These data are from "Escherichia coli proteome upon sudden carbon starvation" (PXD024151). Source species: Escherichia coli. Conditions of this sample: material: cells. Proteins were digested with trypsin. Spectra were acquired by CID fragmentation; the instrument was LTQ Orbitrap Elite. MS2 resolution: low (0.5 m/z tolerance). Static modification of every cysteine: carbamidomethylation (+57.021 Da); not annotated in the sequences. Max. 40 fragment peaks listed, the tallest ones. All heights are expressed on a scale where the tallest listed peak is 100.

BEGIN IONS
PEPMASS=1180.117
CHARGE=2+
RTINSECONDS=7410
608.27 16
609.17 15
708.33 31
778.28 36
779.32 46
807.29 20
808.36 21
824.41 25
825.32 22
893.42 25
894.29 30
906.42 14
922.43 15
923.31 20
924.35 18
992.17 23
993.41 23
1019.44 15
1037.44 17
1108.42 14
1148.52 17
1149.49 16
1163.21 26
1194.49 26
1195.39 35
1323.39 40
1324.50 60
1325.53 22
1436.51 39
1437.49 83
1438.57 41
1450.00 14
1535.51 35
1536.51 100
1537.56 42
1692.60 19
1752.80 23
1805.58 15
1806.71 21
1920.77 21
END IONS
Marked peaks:
ion	m/z
y5	608.27
y7 +GL	778.28
y8 +D	893.42
y9 +V	992.17
y11 +SD	1194.49
y12 +E	1323.39
y13 +L	1436.51
y14 +V	1535.51
y17 +NGV	1805.58
b9	824.41
b10 +V	923.31
y17-H2O++	894.29
b8-NH3	708.33
b9-NH3	807.29
b10-NH3	906.42
b11-NH3	1019.44
b12-NH3	1148.52
b12-NH3 iso1	1149.49
Possible peptides:
1. VAAVVNNGVVLESDVDGLM[Oxidation]QSVK (highly likely, 90%)
PTMs: oxidation on M19 | Matched intensity: 39% | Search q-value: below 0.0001 | Taxon: Escherichia coli | Observed mass: 2358.219 Da